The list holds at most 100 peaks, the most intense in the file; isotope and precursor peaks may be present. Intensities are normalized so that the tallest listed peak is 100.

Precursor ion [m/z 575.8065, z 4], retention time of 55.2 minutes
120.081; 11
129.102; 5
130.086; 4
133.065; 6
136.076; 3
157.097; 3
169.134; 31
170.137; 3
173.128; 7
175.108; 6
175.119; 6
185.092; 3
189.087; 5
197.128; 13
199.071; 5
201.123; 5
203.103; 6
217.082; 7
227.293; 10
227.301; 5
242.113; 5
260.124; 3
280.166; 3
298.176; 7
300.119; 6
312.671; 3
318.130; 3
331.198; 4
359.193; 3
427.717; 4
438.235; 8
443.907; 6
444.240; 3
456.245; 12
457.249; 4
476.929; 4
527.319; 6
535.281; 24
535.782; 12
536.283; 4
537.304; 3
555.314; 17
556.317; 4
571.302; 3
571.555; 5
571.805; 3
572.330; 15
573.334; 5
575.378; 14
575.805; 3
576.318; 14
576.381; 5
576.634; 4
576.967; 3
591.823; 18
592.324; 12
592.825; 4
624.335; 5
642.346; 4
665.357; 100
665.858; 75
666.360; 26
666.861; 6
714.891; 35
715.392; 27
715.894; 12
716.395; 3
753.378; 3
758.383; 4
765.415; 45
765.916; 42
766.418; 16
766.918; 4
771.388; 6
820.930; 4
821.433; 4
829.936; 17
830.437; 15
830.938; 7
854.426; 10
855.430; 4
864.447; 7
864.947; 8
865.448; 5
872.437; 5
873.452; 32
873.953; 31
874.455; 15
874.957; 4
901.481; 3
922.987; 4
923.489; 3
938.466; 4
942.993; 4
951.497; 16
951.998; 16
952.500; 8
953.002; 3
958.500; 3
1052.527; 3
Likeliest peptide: PVTTGVSETVFLPREDHLFR
Confidence in the match: 99%
Calculated mass: 2299.1961 Da
Bonds covered: 13 of 19
Source protein: HLA class II histocompatibility antigen, DR alpha chain (HLA-DRA, P01903)
Measured neutral mass: 2299.197 Da
Order not shown by the fragments: P1-V2, P13-D16, H17-F19
Explained peaks: immonium F 120.08, internal GV-CO 129.10, internal GV 157.10, a2 169.13, a2 13C 170.14, internal VT-CO 173.13, internal TT-CO 175.11, y1 175.12, internal TT-H2O 185.09, internal SE-CO 189.09, b2 197.13, internal SE-H2O 199.07, internal VT 201.12, internal TT 203.10, internal SE 217.08, internal TTG-H2O 242.11, internal TTG 260.12, b3-H2O 280.17, b3 298.18, internal SET-H2O 300.12, internal SET 318.13, internal VTTG 359.19, b5-H2O 438.24, y10(3+) 443.91, y10(3+) 13C 444.24, b5 456.25, b5 13C 457.25, y11(3+) 476.93, a6 527.32, y8(2+) 535.28, y8(2+) 13C 535.78, y8(2+) 13C2 536.28, b6-H2O 537.30, b6 555.31, b6 13C 556.32, precursor-H2O(4+) 571.30, precursor-NH3(4+) 571.56, precursor-NH3(4+) 13C 571.81, y4 572.33, y4 13C 573.33, precursor(4+) 575.81, y9(2+) 591.82, y9(2+) 13C 592.32, y9(2+) 13C2 592.83, b7-H2O 624.34, b7 642.35, y10(2+) 665.36, y10(2+) 13C 665.86, y10(2+) 13C2 666.36, y10(2+) 13C3 666.86, y11(2+) 714.89, y11(2+) 13C 715.39, y11(2+) 13C2 715.89, y11(2+) 13C3 716.40, b8-H2O 753.38, y12(2+) 765.42, y12(2+) 13C 765.92, y12(2+) 13C2 766.42, y12(2+) 13C3 766.92, b8 771.39, y13-H2O(2+) 820.93, y13-H2O(2+) 13C 821.43, y13(2+) 829.94, y13(2+) 13C 830.44, y13(2+) 13C2 830.94, b9-H2O 854.43, b9-H2O 13C 855.43, y14-H2O(2+) 864.45, y14-H2O(2+) 13C 864.95, y14-H2O(2+) 13C2 865.45, b9 872.44, y14(2+) 873.45, y14(2+) 13C 873.95, y14(2+) 13C2 874.46, y14(2+) 13C3 874.96, y15(2+) 922.99, y15(2+) 13C 923.49, y16-NH3(2+) 942.99, y16(2+) 951.50, y16(2+) 13C 952.00, y16(2+) 13C2 952.50, y16(2+) 13C3 953.00

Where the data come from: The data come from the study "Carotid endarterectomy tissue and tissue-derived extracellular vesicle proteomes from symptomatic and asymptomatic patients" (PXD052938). Sample origin: Homo sapiens. Carotid endarterectomy specimens from symptomatic and asymptomatic patients were dissected into the maximally diseased plaque zone and adjacent marginal zones. Extracellular vesicles were isolated from each region and profiled by label-free proteomics alongside a subset of intact tissues. The aim is to see how the plaque vesicle proteome differs by symptom status and tissue region. Cleavage enzyme: trypsin. Instrument = Orbitrap Exploris 480; fragmentation = HCD.